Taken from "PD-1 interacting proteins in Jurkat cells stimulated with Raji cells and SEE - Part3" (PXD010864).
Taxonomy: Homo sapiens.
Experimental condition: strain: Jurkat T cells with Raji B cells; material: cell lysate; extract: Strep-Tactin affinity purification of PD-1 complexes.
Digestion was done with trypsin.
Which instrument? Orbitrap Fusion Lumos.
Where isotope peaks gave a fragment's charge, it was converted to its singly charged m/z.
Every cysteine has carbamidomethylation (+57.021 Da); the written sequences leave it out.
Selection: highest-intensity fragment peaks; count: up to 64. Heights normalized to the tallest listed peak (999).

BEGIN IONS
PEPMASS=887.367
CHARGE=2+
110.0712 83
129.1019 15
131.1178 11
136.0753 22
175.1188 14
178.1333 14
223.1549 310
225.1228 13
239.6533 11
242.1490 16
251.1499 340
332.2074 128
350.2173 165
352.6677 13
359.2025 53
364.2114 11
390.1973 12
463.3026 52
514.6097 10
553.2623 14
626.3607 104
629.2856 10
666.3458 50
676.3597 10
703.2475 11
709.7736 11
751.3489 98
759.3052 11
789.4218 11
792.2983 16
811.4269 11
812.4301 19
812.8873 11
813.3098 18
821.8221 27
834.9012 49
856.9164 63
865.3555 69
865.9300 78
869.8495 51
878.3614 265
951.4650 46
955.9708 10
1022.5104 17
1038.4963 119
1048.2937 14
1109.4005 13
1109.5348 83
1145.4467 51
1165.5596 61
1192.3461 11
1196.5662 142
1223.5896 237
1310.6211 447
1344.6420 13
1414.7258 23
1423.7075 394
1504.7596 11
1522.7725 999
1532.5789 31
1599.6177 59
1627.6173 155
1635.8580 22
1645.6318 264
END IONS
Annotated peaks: {"y4": 390.1973, "y5": 553.2623, "y6": 666.3458, "y9": 1145.4467, "y12++": 709.7736, "y13": 1532.5789, "b2": 242.1490, "b6": 629.2856, "b14": 1627.6173, "y1-H2O": 129.1019, "y14-H2O++": 821.8221, "b2-NH3": 225.1228, "a14": 1599.6177, "parent-H2O++": 878.3614, "immonium Y": 136.0753}
Suggested sequence: IQNTGDYYDLYGGEK with a calcium ion in place of two protons (+37.947 Da) (unlocalised)
Probability: 40%
Precursor neutral mass: 1772.719 Da